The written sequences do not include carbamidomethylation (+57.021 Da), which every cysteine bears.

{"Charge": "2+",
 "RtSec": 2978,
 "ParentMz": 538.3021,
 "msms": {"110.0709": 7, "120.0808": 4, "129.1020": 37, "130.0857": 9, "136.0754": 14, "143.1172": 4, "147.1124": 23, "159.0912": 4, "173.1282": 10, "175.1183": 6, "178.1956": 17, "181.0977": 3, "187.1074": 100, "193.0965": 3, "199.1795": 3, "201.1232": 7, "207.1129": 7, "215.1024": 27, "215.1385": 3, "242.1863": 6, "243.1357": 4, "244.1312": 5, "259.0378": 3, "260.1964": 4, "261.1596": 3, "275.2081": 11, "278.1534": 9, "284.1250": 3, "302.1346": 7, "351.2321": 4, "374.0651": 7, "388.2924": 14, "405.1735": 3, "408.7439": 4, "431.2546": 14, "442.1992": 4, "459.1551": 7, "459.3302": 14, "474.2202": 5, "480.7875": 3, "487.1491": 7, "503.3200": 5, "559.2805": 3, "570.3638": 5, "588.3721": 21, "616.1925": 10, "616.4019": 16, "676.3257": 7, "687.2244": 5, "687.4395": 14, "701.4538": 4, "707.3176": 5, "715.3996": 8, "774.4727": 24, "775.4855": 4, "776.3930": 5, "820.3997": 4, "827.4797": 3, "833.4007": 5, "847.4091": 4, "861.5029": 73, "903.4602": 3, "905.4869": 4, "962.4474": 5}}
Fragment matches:
m/z 147.1124: y1 +K
m/z 260.1964: y2 +L
m/z 388.2924: y3 +K
m/z 503.3200: y4 +D
m/z 616.4019: y5 +L
m/z 687.4395: y6 +A
m/z 774.4727: y7 +S
m/z 861.5029: y8 +S
m/z 431.2546: y8^2
m/z 480.7875: y9^2 +V
m/z 215.1024: b2 +DV
m/z 302.1346: b3 +S
m/z 129.1020: y1-H2O
m/z 130.0857: y1-NH3
m/z 242.1863: y2-H2O
m/z 284.1250: b3-H2O
m/z 187.1074: a2
m/z 244.1312: DK internal
Call: DVSSALDKLK
Confidence: firm
Elemental formula: C46H82N12O17; Calculated monoisotopic mass: 1074.5921 Da; Precursor error: -2.3 ppm; Share of listed intensity explained: 58%; Backbone bonds with an ion: 9 of 9; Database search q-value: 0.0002; From protein: Apolipoprotein C-I (APOC1, P02654); Neutral mass: 1074.590 Da; Termini: one end was not made by the enzyme; Stretches of unproven order: none

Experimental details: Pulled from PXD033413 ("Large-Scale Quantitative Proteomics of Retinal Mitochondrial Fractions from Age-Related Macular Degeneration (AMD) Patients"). The sample derives from Homo sapiens. Conditions of this sample: material: retinal pigment epithelium, organelle-enriched fraction; clinical group: early AMD (Minnesota Grading System stage 2). Peptides were generated by digestion with trypsin. Spectrometer: Orbitrap Fusion Lumos.